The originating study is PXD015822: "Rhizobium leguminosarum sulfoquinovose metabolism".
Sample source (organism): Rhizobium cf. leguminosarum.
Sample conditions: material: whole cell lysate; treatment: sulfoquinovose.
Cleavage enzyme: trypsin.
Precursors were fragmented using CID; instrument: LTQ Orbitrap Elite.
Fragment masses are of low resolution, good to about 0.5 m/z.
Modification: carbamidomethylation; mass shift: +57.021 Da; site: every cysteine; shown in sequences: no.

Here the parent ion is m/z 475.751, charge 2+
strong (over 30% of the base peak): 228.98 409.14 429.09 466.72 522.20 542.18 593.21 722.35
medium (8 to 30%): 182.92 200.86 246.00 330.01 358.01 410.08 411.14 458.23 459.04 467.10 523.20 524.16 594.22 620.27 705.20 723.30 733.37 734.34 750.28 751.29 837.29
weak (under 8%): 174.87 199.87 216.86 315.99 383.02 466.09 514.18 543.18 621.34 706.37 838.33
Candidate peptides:
- LDEALYAR [99%]
PTMs: none; Molecular formula: C42H67N11O14; Monoisotopic mass: 949.4869 Da; Explained intensity: 81%; Backbone bonds with an ion: 7 of 7; Residues whose order the peaks leave open: none
Assigned peaks: y1 174.87; y2 246.00; y3 409.14; y4 522.20; y5 593.21; y6 722.35; y7 837.29; b2 228.98; b3 358.01; b4 429.09; b5 542.18; b6 705.20; b4-H2O 411.14; a2 200.86; a3 330.01; a5 514.18; precursor-H2O^2+ 466.72; y3 isotope 410.08; y4 isotope 523.20; b5 isotope 543.18; y5 isotope 594.22; b6 isotope 706.37; y6 isotope 723.30; y7 isotope 838.33